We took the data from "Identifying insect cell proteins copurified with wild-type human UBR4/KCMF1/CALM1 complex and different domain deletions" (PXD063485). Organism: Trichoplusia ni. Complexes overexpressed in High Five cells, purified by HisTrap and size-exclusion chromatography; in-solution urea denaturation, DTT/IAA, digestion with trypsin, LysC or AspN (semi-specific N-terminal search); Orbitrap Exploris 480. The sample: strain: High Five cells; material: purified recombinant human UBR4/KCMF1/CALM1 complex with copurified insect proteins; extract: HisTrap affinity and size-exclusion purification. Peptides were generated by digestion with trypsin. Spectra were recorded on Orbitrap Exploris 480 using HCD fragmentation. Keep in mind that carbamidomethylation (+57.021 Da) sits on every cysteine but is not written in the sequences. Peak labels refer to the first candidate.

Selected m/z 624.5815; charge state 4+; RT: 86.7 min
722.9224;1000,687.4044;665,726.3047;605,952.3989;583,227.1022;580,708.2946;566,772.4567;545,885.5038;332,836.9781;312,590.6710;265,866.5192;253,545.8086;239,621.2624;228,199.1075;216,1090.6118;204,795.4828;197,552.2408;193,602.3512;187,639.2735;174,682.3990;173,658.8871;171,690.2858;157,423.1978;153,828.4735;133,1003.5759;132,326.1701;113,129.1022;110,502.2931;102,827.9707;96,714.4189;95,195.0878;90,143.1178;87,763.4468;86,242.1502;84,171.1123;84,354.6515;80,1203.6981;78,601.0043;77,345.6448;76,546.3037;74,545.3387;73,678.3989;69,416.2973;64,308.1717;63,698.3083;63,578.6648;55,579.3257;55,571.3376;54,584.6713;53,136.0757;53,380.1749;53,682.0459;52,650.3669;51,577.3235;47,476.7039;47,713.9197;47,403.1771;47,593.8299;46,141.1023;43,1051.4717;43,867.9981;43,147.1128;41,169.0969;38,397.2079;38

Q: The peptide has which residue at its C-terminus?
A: That is lysine (K).

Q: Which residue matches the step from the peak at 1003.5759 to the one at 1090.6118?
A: Spacing 87.0359 -> serine (S), residue mass 87.0320.

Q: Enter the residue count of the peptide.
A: It has 23 residues.

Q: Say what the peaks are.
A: 129.10 -> y1-H2O+ | 143.12 -> int. GL-CO | 147.11 -> y1+ | 171.11 -> int. GL | 195.09 -> b2+ | 199.11 -> int. PE-CO | 227.10 -> int. PE | 242.15 -> int. AGL | 308.17 -> b3+ | 326.17 -> int. PEV | 354.65 -> b7-H2O++ | 397.21 -> int. PEVA | 403.18 -> b8-H2O++ | 416.30 -> y3+ | 423.20 -> b4+ | 476.70 -> b9++ | 502.29 -> y8++ | 545.34 -> y4+ | 545.81 -> y9++ | 552.24 -> b5+ | 590.67 -> y16+++ | 602.35 -> y10++ | 621.26 -> b6-H2O+ | 639.27 -> b6+ | 658.89 -> y11++ | 678.40 -> y12-H2O++ | 682.40 -> y5+ | 687.40 -> y12++ | 698.31 -> a7+ | 708.29 -> b7-H2O+ | 713.92 -> y13-H2O++ | 722.92 -> y13++ | 726.30 -> b7+ | 763.45 -> y14-H2O++ | 772.46 -> y14++ | 795.48 -> y6+ | 827.97 -> y15-H2O++ | 828.47 -> y15-H2O++ iso1 | 836.98 -> y15++ | 866.52 -> y7+ | 885.50 -> y16++ | 952.40 -> b9+ | 1003.58 -> y8+ | 1051.47 -> b10+ | 1090.61 -> y9+ | 1203.70 -> y10+

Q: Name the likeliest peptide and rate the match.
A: HGLDESSPEVAGLLSHALHERIK
Match probability: 0.99

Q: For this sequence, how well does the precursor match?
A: Calculation gives m/z 624.5805, hence an error of +1.6 ppm.

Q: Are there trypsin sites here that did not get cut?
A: 1 found, after R21.

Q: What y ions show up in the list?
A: y1, y3, y4, y5, y6, y7, y8, y9, y10, y11, y12, y13, y14, y15 and y16.

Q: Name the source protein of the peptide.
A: Transcription initiation factor TFIID subunit 4 isoform X1 (LOC113504292, A0A7E5WNR5), residues 700 to 722.